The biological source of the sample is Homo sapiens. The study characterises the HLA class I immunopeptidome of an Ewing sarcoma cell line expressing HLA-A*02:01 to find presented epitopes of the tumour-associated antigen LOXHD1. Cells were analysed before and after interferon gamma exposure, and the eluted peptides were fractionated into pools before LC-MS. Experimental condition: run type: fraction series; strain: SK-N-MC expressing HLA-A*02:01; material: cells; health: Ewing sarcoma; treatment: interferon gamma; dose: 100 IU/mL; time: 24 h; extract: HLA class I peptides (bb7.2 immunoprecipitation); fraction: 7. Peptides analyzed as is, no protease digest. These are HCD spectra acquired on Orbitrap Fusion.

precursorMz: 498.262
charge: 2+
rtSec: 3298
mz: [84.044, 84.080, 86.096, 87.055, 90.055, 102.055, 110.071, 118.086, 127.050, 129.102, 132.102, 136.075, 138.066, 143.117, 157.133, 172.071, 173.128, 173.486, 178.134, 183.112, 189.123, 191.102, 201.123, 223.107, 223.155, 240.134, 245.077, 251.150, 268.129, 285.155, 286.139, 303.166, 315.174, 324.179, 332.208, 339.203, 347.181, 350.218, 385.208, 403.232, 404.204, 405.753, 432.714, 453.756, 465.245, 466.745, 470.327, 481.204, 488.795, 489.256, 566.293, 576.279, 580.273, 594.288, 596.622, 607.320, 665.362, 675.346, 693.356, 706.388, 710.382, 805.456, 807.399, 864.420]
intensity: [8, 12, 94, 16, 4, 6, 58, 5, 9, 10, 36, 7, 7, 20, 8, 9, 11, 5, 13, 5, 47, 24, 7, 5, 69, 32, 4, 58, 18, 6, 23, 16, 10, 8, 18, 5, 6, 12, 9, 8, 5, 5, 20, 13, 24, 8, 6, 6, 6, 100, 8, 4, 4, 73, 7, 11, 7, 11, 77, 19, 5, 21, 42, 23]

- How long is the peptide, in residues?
  9 residues.

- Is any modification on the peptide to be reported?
  Modifications to report: none.

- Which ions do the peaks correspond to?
  132.102 y1 +L, 189.123 y2 +G, 303.166 y3 +N, 251.150 b2 +HI, 350.218 b3 +V, 465.245 b4 +D, 594.288 b5 +E, 693.356 b6 +V, 347.181 b6 2+, 807.399 b7 +N, 404.204 b7 2+, 864.420 b8 +G, 432.714 b8 2+, 285.155 y3-H2O, 286.139 y3-NH3, 385.208 y4-NH3, 332.208 b3-H2O, 576.279 b5-H2O, 675.346 b6-H2O, 223.155 a2, 566.293 a5, 665.362 a6, 489.256 precursor-H2O 2+, 172.071 int(NG), 245.077 int(DE), 84.044 imm. E-H2O, 86.096 imm. L/I, 87.055 imm. N, 102.055 imm. E, 110.071 imm. H

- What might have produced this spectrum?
  #1 HIVDEVNGL [0.99]

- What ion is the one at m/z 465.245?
  The ion b4 accounts for m/z 465.245: the first 4 residues (HIVD), charge 1+.

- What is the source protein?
  116 kDa U5 small nuclear ribonucleoprotein component (EFTUD2, Q15029), residues 280 to 288.